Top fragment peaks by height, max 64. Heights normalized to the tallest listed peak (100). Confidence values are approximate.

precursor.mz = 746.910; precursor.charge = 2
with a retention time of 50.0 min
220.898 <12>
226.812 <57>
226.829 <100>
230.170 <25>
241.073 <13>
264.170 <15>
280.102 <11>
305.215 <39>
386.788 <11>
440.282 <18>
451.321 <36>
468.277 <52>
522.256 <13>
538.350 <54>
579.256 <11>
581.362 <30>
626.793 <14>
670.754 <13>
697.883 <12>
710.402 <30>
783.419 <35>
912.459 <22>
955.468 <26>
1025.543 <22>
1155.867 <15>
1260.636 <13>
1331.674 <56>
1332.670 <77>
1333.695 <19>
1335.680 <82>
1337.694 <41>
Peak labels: 305.215 intact tag; 440.282 a1; 451.321 y1; 468.277 b1; 538.350 y2; 581.362 b2; 710.402 y4; 783.419 b4; 912.459 y6; 955.468 b6; 1025.543 y7
Top candidate: (tmtpro)-YLSDGDSK(tmtpro)
ID confidence: confident
Modified residues: a TMTpro tag on the N-terminus and a TMTpro tag on K8; Formula: C53[13C]14H107N11[15N]4O22; Source protein: ABC-type multidrug transporter with fused ATPase and permease domains (Bd2543, Q6MK68); Species: Bdellovibrio bacteriovorus; Stretches of unproven order: S3-D4, G5-D6

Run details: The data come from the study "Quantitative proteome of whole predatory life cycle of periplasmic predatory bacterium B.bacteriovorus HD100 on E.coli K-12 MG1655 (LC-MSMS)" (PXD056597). Sample origin: Bdellovibrio bacteriovorus HD100. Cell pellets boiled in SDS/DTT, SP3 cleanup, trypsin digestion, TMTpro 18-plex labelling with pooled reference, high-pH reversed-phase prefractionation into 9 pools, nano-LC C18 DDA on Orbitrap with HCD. Recorded for this sample: strain: HD100 and K-12 MG1655; material: cell pellet; genotype: wild type; medium: Ca/HEPES buffer. Enzyme: trypsin. The mass spectrometer was Orbitrap Fusion Lumos.